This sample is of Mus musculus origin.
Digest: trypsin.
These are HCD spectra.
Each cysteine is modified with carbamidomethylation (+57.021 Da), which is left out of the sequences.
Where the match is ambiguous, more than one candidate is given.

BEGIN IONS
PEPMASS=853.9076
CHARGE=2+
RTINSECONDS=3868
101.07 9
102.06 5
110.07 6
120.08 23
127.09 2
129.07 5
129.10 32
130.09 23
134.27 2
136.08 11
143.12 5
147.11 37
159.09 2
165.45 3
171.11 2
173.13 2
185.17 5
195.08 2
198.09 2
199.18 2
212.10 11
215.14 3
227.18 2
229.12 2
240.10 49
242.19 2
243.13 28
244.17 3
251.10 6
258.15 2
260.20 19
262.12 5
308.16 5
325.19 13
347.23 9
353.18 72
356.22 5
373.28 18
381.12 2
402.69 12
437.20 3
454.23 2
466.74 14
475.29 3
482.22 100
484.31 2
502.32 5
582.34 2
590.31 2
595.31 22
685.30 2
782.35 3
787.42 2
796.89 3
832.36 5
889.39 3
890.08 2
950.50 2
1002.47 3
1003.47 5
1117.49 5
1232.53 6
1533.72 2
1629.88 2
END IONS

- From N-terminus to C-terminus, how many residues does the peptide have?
  A total of 14 residues.

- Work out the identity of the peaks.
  {"147.11": "y(1)", "260.20": "y(2)", "347.23": "y(3)", "475.29": "y(4)", "590.31": "y(5)", "685.30": "b(5)", "832.36": "b(6)", "889.39": "b(7)", "1002.47": "b(8)", "1117.49": "b(9)", "1232.53": "b(10)", "129.10": "y(1)-H2O", "130.09": "y(1)-NH3", "242.19": "y(2)-H2O", "251.10": "a(2)", "101.07": "imm(Q)", "120.08": "imm(F)", "136.08": "imm(Y)"}

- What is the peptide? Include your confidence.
    DYRSYFGLDDQSIK, confident

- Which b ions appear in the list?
  b5, b6, b7, b8, b9 and b10.

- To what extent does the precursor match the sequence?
  By calculation the m/z is 853.9047, which means an error of +3.4 ppm.